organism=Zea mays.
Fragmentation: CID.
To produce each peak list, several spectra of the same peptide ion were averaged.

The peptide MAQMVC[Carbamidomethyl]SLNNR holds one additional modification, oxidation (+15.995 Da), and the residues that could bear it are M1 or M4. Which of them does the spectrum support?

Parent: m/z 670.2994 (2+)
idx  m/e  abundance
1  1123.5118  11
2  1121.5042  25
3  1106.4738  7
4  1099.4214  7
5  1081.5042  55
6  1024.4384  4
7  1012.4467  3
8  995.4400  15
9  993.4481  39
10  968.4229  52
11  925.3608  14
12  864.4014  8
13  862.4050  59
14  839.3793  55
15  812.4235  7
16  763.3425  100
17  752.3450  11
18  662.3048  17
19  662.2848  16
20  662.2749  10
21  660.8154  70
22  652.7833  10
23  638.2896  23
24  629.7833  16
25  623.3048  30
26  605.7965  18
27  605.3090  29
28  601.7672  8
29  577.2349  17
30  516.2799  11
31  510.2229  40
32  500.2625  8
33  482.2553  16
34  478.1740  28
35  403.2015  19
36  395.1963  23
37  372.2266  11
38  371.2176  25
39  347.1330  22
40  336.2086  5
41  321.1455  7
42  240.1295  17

A fit to b3 at 347.1330, y8 at 993.4481 and y9 at 1121.5042 is obtained with M1 and not with M4. The modification is located at M1, i.e. M[Oxidation]AQMVC[Carbamidomethyl]SLNNR.

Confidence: confident
Matched peaks: 763.34: y6; 862.41: y7; 993.45: y8; 478.17: b4; 1121.50: y9; 638.29: precursor-64(2+); 347.13: b3; 403.20: y3; 577.23: b5; 516.28: y4